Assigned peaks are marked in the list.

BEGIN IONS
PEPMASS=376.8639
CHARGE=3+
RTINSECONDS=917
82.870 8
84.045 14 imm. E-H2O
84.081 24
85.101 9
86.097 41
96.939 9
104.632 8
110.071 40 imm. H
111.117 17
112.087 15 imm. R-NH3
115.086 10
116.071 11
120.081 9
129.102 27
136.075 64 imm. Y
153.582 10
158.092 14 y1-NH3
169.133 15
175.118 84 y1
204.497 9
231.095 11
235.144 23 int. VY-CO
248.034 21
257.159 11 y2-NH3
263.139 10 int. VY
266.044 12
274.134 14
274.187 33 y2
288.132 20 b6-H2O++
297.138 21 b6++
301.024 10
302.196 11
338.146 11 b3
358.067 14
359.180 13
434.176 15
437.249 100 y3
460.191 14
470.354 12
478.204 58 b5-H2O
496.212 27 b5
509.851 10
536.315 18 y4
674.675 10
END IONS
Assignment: EAHGTPVYVR (0.99)
Modifications: none
Formula: C50H77N15O15
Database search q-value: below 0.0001
Observed mass: 1127.570 Da
Residues the ladder does not order: E1-H3, G4-T5

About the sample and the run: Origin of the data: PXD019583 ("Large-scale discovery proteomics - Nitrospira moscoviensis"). Organism of origin: Nitrospira moscoviensis. Conditions of this sample: run type: fraction series; strain: M-1; genome: NZ_CP011801.1; material: cells; medium: NOB mineral salts medium with nitrite; setting: membrane bioreactor, steady state; extract: soluble protein fraction, high pH reversed-phase fractionated; fraction: high pH fraction 8. The proteins underwent trypsin digestion. MS/MS acquired on Q Exactive.